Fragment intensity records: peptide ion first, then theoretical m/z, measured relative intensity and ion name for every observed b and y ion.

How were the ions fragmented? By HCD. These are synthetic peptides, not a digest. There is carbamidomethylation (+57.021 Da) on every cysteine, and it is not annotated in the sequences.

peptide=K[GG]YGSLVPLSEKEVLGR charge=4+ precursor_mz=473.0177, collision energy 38
136.074	24	imm. Y
173.116	2	y3++
175.119	28	y1
232.140	22	y2
345.224	41	y3
351.219	17	y6++
376.552	12	y10+++
406.208	14	b2
415.740	5	y7++
444.293	51	y4
459.256	40	y8++
463.230	12	b3
515.798	38	y9++
530.295	3	b9++
550.262	19	b4
564.325	71	y10++
572.317	3	b15+++
573.336	72	y5
663.346	89	b5
701.430	46	y6
762.414	8	b6
830.473	23	y7
917.505	100	y8
1030.589	28	y9

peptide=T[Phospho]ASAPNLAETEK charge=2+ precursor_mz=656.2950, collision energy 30
147.113	9	y1
253.058	8	b2
276.155	3	y2
340.090	6	b3
377.203	9	y3
451.235	18	y8++
486.753	5	y9++
506.246	7	y4
577.283	13	y5
690.367	5	y6
804.410	5	y7
901.463	100	y8
972.500	24	y9
1036.435	1	b10
1059.532	11	y10
1130.569	2	y11

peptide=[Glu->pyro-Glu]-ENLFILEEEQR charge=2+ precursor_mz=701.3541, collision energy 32
175.119	8	y1
226.082	3	b2
303.178	11	y2
339.166	73	b3
432.220	9	y3
486.235	46	b4
561.263	21	y4
599.319	11	b5
690.305	44	y5
712.403	1	b6
803.389	100	y6
916.473	41	y7
1063.542	9	y8

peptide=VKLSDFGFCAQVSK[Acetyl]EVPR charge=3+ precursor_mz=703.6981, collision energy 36
175.119	12	y1
186.124	2	y3++
228.171	6	b2
272.172	32	y2
371.240	19	y3
379.214	3	y6++
500.283	22	y4
543.314	3	b5
670.388	20	y5
747.404	10	b7
757.420	100	y6
856.489	52	y7
894.472	14	b8
984.547	24	y8
1054.503	3	b9
1055.584	16	y9
1125.540	3	b10
1215.615	3	y10
1253.598	3	b11

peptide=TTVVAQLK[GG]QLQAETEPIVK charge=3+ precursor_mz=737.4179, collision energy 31
147.113	21	y1
203.103	61	b2
246.181	23	y2
302.171	43	b3
359.265	2	y3
401.239	22	b4
456.318	87	y4
472.277	8	b5
478.282	2	b8++
542.311	3	b9++
564.319	8	y10++
585.361	11	y5
600.335	9	b6
628.348	2	y11++
686.408	37	y6
713.419	10	b7
749.417	37	y12++
805.959	37	y13++
815.451	48	y7
869.989	13	y14++
886.488	100	y8
905.507	60	y15++
955.041	33	y16++
955.557	44	b8
1004.576	23	y17++
1014.547	49	y9
1083.616	5	b9
1127.631	36	y10
1255.689	26	y11
1497.827	8	y12
1610.911	3	y13